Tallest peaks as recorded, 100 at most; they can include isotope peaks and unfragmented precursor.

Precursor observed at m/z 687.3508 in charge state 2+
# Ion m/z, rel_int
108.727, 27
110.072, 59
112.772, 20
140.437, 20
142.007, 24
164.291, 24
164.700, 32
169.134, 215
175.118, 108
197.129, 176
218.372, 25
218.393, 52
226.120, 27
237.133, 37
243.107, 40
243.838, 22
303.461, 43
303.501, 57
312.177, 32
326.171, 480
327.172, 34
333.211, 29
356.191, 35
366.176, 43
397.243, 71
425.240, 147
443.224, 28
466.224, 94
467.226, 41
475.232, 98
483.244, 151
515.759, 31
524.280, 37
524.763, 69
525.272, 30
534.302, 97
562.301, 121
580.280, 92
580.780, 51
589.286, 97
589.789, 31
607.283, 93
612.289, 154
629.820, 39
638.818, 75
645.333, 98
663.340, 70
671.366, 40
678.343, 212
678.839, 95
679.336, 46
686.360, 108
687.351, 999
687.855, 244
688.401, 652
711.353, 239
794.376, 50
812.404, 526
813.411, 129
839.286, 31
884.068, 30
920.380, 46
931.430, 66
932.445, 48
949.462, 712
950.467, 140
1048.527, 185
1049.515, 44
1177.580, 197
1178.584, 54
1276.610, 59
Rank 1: PVEVHTVEGNHR
Certainty: 99%
Lower-ranked matches: none
Modifications: none | Precursor error: +1.7 ppm | Share of listed intensity explained: 79% | Bonds covered: 10 of 11 | Measured neutral mass: 1372.687 Da | Order taken from the database: G9-N10
Peaks accounted for:
| m/z | ion |
|---|---|
| 687.351 | p++ |
| 949.462 | y8 |
| 812.404 | y7 |
| 326.171 | b3 |
| 687.855 | p++ 13C |
| 711.353 | y6 |
| 169.134 | a2 |
| 678.343 | p-H2O++ |
| 1177.580 | y10 |
| 1048.527 | y9 |
| 197.129 | b2 |
| 612.289 | y5 |
| 483.244 | y4 |
| 425.240 | b4 |
| 950.467 | y8 13C |
| 813.411 | y7 13C |
| 562.301 | b5 |
| 175.118 | y1 |
| 645.333 | b6-H2O |
| 475.232 | y8++ |
| 534.302 | a5 |
| 589.286 | y10++ |
| 678.839 | p-H2O++ 13C |
| 466.224 | y4-NH3 |
| 580.280 | y10-H2O++ |
| 638.818 | y11++ |
| 397.243 | a4 |
| 663.340 | b6 |
| 524.763 | y9++ |
| 110.072 | imm H |
| 1178.584 | y10 13C |
| 580.780 | y10-H2O++ 13C |
| 794.376 | y7-H2O |
| 932.445 | y8-NH3 |
| 679.336 | p-H2O++ 13C2 |
| 366.176 | internal EVH |
| 467.226 | internal EVHT |
| 629.820 | y11-H2O++ |
| 237.133 | internal VH |
| 327.172 | b3 13C |
| 312.177 | y2 |
| 515.759 | y9-H2O++ |
| 589.789 | y10++ 13C |

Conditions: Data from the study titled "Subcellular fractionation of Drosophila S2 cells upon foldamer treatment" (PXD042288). Taxonomy: Drosophila melanogaster. Peptides were generated by digestion with trypsin. MS2 spectra: HCD, acquired on Q Exactive HF.